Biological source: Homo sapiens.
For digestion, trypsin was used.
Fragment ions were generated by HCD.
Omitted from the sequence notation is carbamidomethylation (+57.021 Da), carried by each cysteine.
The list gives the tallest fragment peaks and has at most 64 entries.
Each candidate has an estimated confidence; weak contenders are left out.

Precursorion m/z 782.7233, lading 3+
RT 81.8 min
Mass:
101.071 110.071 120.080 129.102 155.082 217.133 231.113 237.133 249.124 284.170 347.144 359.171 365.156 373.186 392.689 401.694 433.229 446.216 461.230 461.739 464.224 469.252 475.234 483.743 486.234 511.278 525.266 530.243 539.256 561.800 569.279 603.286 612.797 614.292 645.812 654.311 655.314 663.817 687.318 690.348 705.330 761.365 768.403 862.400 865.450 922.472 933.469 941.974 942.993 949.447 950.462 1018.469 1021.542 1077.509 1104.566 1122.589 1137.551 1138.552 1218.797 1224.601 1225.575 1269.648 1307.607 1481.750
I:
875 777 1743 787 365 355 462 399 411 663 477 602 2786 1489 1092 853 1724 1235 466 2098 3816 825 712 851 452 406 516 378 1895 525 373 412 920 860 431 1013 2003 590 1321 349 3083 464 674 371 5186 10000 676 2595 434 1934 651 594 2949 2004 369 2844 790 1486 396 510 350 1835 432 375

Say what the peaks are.
284.170 = y2 +HK, 469.252 = y5 +GGA, 655.314 = y7 +GE, 768.403 = y8 +L, 865.450 = y9 +P, 433.229 = y9(2+), 922.472 = y10 +G, 461.739 = y10(2+), 1021.542 = y11 +V, 511.278 = y11(2+), 1122.589 = y12 +T, 561.800 = y12(2+), 1269.648 = y13 +F, 941.974 = y19(2+), 365.156 = b3 +(+42.01)-GQH, 464.224 = b4 +V, 705.330 = b7 +PGS, 401.694 = b8(2+) +P, 949.447 = b9 +F, 475.234 = b9(2+), 1077.509 = b10 +Q, 539.256 = b10(2+), 612.797 = b11(2+) +F, 129.102 = y1-H2O, 1104.566 = y12-H2O, 690.348 = y14-H2O(2+), 933.469 = y19-NH3(2+), 347.144 = b3-H2O, 446.216 = b4-H2O, 687.318 = b7-H2O, 392.689 = b8-H2O(2+), 1307.607 = b12-H2O, 654.311 = b12-H2O(2+), 155.082 = internal-PG, 231.113 = internal-FT-H2O, 237.133 = internal-HV, 249.124 = internal-FT, 373.186 = internal-PFQ, 486.234 = internal-PGSPF, 614.292 = internal-PGSPFQ, 101.071 = Imm-Q, 110.071 = Imm-H, 120.080 = Imm-F

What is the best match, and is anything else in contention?
(+42.01)-GQHVPGSPFQFTVGPLGEGGAHK
Conf.: 99%

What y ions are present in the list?
y2, y5, y7, y8, y9, y10, y11, y12, y13 and y19.